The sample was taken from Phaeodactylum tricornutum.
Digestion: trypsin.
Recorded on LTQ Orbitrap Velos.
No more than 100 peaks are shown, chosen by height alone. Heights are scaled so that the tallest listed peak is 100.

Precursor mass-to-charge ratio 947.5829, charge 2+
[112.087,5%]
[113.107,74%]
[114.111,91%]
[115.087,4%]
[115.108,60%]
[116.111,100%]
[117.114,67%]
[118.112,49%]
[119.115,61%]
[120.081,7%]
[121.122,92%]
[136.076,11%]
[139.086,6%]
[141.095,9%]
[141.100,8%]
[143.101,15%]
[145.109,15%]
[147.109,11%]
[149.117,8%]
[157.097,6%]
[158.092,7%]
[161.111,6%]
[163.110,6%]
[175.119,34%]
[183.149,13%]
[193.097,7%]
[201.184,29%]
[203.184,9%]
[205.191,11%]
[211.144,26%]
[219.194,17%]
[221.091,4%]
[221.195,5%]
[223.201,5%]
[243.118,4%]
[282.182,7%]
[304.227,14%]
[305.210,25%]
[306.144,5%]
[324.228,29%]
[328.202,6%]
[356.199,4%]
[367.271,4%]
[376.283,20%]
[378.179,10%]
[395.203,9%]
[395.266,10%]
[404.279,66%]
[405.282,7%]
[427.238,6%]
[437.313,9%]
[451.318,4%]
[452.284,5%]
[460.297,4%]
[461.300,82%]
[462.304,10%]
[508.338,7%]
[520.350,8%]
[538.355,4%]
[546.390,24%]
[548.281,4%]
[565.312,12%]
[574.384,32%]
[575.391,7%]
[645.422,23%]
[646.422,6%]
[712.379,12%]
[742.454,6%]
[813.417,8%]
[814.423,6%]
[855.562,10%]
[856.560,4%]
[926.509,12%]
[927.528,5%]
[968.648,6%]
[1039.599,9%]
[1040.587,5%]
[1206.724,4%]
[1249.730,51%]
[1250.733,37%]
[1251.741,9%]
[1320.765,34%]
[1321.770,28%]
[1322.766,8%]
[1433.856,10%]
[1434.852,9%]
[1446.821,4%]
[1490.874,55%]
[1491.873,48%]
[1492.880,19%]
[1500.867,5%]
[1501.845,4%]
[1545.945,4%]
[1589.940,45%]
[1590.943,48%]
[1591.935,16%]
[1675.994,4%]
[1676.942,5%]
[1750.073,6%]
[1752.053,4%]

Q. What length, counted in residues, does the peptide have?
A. The peptide has 15 residues.

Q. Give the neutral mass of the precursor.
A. Result 1893.151 Da; calc: (m/z − 1.00728) × 2.

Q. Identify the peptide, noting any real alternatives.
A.
1. (itraq8)-VGIAPLLLTFGIGYR: very strong

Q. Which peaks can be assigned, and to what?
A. 112.087 immonium R-NH3, 113.107 reporter ion, 114.111 reporter ion, 115.108 reporter ion, 116.111 reporter ion, 117.114 reporter ion, 118.112 reporter ion, 119.115 reporter ion, 121.122 reporter ion, 136.076 immonium Y, 158.092 y1-NH3, 175.119 y1, 183.149 internal-PL-CO, 193.097 internal-GY-CO, 211.144 internal-PL, 221.091 internal-GY, 282.182 internal-IAP, 305.210 whole tag, 306.144 internal-TFG, 324.228 internal-PLL, 376.283 a1, 378.179 y3-NH3, 395.203 y3, 395.266 internal-IAPL, 404.279 b1, 405.282 b1 M+1, 437.313 internal-PLLL, 461.300 b2, 462.304 b2 M+1, 546.390 a3, 548.281 y5-NH3, 565.312 y5, 574.384 b3, 575.391 b3 M+1, 645.422 b4, 646.422 b4 M+1, 712.379 y6, 813.417 y7, 814.423 y7 M+1, 855.562 b6, 856.560 b6 M+1, 926.509 y8, 968.648 b7, 1039.599 y9, 1249.730 y11, 1250.733 y11 M+1, 1251.741 y11 M+2, 1320.765 y12, 1321.770 y12 M+1, 1322.766 y12 M+2, 1433.856 y13, 1434.852 y13 M+1, 1490.874 y14, 1491.873 y14 M+1, 1492.880 y14 M+2

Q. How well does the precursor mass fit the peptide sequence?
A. A theoretical m/z of 947.5770 puts the error at +6.2 ppm.

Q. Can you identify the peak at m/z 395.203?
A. The peak at m/z 395.203 is assigned to y3, which represents the last 3 residues (GYR), charge 1+.

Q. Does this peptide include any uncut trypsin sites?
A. No missed cleavages.

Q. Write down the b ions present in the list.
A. b1, b2, b3, b4, b6 and b7.